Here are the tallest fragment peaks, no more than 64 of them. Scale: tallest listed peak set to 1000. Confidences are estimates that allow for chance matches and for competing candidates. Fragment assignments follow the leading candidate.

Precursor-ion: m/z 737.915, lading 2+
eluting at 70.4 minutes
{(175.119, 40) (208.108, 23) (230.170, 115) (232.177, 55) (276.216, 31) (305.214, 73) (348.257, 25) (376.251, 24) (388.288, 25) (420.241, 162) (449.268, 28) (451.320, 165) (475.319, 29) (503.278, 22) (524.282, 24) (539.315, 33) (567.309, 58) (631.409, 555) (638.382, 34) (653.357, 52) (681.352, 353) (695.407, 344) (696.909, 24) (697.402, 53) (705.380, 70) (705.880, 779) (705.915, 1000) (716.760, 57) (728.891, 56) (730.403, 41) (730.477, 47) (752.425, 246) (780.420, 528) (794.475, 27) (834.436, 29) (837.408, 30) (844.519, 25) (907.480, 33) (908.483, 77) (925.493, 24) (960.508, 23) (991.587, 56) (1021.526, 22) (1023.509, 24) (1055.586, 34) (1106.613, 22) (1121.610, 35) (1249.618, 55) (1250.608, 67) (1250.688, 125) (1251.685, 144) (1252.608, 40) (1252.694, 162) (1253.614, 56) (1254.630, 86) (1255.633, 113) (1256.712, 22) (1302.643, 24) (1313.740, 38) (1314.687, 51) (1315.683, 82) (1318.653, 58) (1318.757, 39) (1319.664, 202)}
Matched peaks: [(305.214, "intact tag"), (420.241, "b1"), (451.320, "y1"), (539.315, "a2"), (567.309, "b2"), (631.409, "y3-CH4SO"), (653.357, "a3"), (681.352, "b3"), (695.407, "y3"), (705.915, "precursor-CH4SO²⁺"), (730.477, "y4-CH4SO"), (752.425, "a4"), (780.420, "b4"), (794.475, "y4"), (844.519, "y5-CH4SO"), (960.508, "b6-CH4SO"), (991.587, "y6-CH4SO"), (1055.586, "y6")]
Top candidate: [TMTpro]-DFNVPM[Oxidation]K[TMTpro] 0.95
Modifications: a TMTpro tag on the N-terminus, oxidation on M6 and a TMTpro tag on K7
Elemental formula: C54[13C]14H109N11[15N]4O18S
Monoisotopic mass: 1473.8147 Da
Share of listed intensity explained: 54%
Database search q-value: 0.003
Neutral mass: 1473.815 Da
Cleavage: one end was not made by the enzyme
Order not shown by the fragments: P5-M6

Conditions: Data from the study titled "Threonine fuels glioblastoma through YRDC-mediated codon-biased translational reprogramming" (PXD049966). Organism(s): Homo sapiens. Experimental condition: strain: GSC456; material: glioblastoma stem cells; health: glioblastoma; fraction: 04. Digest: trypsin. These are HCD spectra acquired on Orbitrap Fusion Lumos.